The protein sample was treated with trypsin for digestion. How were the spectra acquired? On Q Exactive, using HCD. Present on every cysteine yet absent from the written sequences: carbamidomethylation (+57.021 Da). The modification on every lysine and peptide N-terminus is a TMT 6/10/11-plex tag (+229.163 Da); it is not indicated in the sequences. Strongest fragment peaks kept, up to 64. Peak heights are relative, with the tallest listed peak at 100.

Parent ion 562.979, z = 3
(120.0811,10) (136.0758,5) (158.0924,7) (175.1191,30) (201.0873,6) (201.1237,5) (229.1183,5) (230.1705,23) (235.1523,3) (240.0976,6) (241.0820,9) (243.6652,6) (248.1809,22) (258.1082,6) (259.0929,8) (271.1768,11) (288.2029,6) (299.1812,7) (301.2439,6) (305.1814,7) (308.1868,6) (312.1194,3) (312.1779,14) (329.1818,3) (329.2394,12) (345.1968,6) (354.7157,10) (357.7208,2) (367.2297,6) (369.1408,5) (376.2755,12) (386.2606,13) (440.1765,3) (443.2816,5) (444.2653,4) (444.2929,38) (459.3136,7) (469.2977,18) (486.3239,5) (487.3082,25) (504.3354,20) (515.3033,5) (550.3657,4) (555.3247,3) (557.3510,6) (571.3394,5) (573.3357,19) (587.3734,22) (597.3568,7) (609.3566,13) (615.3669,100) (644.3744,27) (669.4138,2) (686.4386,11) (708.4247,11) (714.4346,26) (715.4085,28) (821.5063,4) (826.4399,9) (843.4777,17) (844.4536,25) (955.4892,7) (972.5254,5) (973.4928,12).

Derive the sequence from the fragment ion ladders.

The precursor's neutral mass is 1685.915 Da, given m/z 562.979 and charge 3+.

The y ions, taken from the C-terminus, build up from water plus a proton (19.018):
y1 175.1191: +156.1013 = R
y2 288.2029: +113.0838 = L/I
y? 444.2929: +156.0900 = maybe R, or G + V; order not shown
y? 573.3357: +129.0428 = E
y? 644.3744: +71.0387 = A
y? 715.4085: +71.0341 = A
y? 844.4536: +129.0451 = E
y? 973.4928: +129.0392 = E
Remaining mass between the last y ion and MH+: 713.43 = residues not identified by this step

b ladder from the N-terminus, baseline proton = 1.007:
b1 329.2394: +328.2321 = V with the terminal +229.16
b2 386.2606: +57.0212 = G
b3 487.3082: +101.0476 = T
b4 615.3669: +128.0587 = Q
b5 714.4346: +99.0677 = V
b6 843.4777: +129.0431 = E
b7 972.5254: +129.0477 = E

That gives VGTQVEEAAE(156.0900 Da)LR; these steps do not settle the rest. Read L as L or I.

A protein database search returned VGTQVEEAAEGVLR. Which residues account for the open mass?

GV weighs 156.090, for the gap of 156.0900.
Total: 1685.915 Da calculated, 1685.915 Da from the precursor.

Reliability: 0.99
Ions assigned: 158.0924 y1-NH3, 175.1191 y1, 201.0873 int(EA), 201.1237 int(VE-CO), 229.1183 int(VE), 230.1705 intact tag, 240.0976 int(AEG-H2O), 241.0820 int(EE-H2O), 258.1082 int(AEG), 259.0929 int(EE), 271.1768 y2-NH3, 288.2029 y2, 301.2439 a1, 329.1818 int(TQV), 329.2394 b1, 386.2606 b2, 444.2929 y4, 459.3136 a3, 469.2977 b3-H2O, 487.3082 b3, 555.3247 y5-H2O, 573.3357 y5, 587.3734 a4, 597.3568 b4-H2O, 615.3669 b4, 644.3744 y6, 686.4386 a5, 714.4346 b5, 715.4085 y7, 843.4777 b6, 844.4536 y8, 955.4892 b7-NH3, 972.5254 b7, 973.4928 y9